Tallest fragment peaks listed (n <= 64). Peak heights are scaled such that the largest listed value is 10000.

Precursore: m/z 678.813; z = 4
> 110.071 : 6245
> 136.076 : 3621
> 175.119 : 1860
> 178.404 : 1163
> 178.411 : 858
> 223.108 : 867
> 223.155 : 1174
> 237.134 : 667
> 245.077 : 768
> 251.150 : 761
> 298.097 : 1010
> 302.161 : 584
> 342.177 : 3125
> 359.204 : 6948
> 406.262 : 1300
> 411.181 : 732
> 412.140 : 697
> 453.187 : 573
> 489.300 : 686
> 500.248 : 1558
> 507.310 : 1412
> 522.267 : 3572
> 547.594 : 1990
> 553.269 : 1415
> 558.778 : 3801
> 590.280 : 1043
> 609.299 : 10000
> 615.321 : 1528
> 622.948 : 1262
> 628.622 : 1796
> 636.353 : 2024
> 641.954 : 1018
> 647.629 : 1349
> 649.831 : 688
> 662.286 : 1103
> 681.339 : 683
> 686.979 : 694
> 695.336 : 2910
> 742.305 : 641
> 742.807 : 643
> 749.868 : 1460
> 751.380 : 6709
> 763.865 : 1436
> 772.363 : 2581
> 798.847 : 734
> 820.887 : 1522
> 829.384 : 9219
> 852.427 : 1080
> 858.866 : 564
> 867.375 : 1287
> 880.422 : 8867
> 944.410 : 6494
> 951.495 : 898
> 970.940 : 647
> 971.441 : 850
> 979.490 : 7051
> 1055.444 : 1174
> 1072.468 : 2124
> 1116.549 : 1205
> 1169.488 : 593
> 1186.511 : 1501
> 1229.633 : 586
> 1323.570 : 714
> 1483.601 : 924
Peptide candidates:
1. [TMTpro]-TTEDEVHIC[Carbamidomethyl]HNQDGYSYPSR (0.99)
PTMs: a TMTpro tag on the N-terminus and carbamidomethylation on C9 | Explained intensity: 91% | Backbone bonds with an ion: 18 of 19 | Source protein: Low-density lipoprotein receptor (LDLR, P01130) | Position in protein: 831-850 | Neutral mass: 2711.223 Da | Residues the ladder does not order: P18-S19
What each peak is:
y1: 175.119
y3: 359.204
y4: 522.267
y5: 609.299
y6: 772.363
y7: 829.384
y8: 944.410
y9: 1072.468
y10: 1186.511
y11: 1323.570
y11(2+): 662.286
y12: 1483.601
y12(2+): 742.305
y13(2+): 798.847
y14(2+): 867.375
b1: 406.262
b2: 507.310
b3: 636.353
b4: 751.380
b5: 880.422
b6: 979.490
b7: 1116.549
b7(2+): 558.778
b8: 1229.633
b8(2+): 615.321
b9(2+): 695.336
b10(2+): 763.865
b11(2+): 820.887
b11(3+): 547.594
b12(3+): 590.280
b13(3+): 628.622
b14(2+): 970.940
b14(3+): 647.629
y3-NH3: 342.177
y9-NH3: 1055.444
y10-NH3: 1169.488
y14-NH3(2+): 858.866
b2-H2O: 489.300
a5: 852.427
a6: 951.495
int(HI-CO): 223.155
int(VH): 237.134
int(ED): 245.077
int(HI): 251.150
int(C[Carbamidomethyl]H): 298.097
int(HIC[Carbamidomethyl]): 411.181
int(C[Carbamidomethyl]HN): 412.140
H immonium: 110.071
Y immonium: 136.076
y12(2+) 13C: 742.807
b14(2+) 13C: 971.441

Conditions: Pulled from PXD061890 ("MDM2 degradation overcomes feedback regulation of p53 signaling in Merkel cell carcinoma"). The sample comes from Homo sapiens. The sample was digested using trypsin. These are HCD spectra acquired on Orbitrap Fusion Lumos.